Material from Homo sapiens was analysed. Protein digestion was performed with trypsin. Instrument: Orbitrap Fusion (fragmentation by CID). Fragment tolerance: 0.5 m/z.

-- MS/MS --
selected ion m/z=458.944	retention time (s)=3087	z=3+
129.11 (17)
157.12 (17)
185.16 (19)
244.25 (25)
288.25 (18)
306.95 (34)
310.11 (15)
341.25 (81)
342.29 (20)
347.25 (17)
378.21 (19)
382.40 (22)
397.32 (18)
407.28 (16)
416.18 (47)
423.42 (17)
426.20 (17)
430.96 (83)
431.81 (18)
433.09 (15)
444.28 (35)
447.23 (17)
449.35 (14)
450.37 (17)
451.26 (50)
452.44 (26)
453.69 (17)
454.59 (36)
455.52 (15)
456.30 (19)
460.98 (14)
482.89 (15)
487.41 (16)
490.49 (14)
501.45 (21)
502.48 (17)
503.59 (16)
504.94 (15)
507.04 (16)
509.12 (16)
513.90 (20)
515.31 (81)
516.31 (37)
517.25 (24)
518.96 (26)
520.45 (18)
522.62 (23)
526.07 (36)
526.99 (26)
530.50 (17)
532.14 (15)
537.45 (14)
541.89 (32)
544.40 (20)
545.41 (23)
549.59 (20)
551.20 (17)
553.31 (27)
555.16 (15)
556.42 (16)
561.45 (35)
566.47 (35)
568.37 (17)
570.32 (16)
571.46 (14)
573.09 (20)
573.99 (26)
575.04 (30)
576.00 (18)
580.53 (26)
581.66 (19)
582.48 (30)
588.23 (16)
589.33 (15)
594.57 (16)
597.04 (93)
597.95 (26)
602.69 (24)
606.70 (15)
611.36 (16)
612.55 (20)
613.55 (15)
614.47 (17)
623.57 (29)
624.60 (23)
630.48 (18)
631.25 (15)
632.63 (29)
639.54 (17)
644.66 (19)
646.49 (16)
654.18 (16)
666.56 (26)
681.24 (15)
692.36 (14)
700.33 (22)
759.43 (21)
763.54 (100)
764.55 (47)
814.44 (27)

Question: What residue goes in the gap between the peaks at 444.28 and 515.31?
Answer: A residue mass of 71.04, that of alanine (A), matches the observed gap of 71.03.

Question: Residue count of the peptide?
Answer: The peptide has 13 residues.

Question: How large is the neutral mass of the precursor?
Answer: M = (m/z − 1.00728) × 3 = 1373.810 Da.

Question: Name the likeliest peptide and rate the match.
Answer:
1. M[Oxidation]KAPAPPLVLPPK	firm, 99%

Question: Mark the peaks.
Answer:
y7: 763.54
y8++: 430.96
b5: 515.31
y3: 341.25
y7 13C: 764.55
b5 13C: 516.31
b11++: 566.47
b4: 444.28
b6++: 306.95
y6: 666.56
y2: 244.25
y7++: 382.40
y12++: 614.47
b3: 347.25
y1-H2O: 129.11

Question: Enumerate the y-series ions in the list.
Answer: y2, y3, y6, y7, y8 and y12.

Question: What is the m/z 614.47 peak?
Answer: m/z 614.47 represents y12++, namely the last 12 residues (KAPAPPLVLPPK), charge 2+.

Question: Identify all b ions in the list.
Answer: b3, b4, b5, b6 and b11.